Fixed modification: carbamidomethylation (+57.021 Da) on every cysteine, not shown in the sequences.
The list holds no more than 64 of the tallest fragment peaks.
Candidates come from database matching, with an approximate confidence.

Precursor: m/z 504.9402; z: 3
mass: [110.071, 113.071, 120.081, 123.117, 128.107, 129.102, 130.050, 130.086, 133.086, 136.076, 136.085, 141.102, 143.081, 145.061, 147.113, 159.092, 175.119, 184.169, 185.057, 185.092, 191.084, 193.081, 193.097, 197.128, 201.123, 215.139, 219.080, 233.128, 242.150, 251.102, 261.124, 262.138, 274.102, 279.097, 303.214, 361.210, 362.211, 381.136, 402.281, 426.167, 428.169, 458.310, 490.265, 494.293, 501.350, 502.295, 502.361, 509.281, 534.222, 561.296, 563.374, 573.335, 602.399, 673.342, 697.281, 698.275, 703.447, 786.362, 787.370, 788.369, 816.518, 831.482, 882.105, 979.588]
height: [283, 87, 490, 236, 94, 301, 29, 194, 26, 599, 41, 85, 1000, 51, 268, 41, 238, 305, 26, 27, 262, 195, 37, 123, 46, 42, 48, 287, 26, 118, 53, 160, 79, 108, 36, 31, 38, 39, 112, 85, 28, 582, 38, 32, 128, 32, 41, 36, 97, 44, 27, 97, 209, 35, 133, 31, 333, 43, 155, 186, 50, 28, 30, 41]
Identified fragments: [(175.119, "y1"), (303.214, "y2"), (402.281, "y3"), (501.350, "y4"), (602.399, "y5"), (703.447, "y6"), (979.588, "y8"), (261.124, "b2"), (534.222, "b5"), (697.281, "b6"), (233.128, "a2"), (274.102, "internal-SGE"), (136.076, "immonium Y")]
Interpretation: PYSGEYLTTVVKR
Match confidence: 0.99
Alternatives: none in contention
PTMs: none; Mass error: +0.2 ppm; Intensity explained: 27%; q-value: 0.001; From protein: Sensor histidine kinase CheAY (cheAY, O25153); Organism: Helicobacter pylori; Measured neutral mass: 1511.799 Da

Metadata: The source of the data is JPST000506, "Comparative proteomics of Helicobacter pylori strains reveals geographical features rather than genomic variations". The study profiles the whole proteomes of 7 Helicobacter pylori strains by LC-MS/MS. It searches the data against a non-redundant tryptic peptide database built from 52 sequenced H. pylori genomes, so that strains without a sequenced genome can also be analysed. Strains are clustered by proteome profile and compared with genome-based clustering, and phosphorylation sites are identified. For digestion, trypsin was used.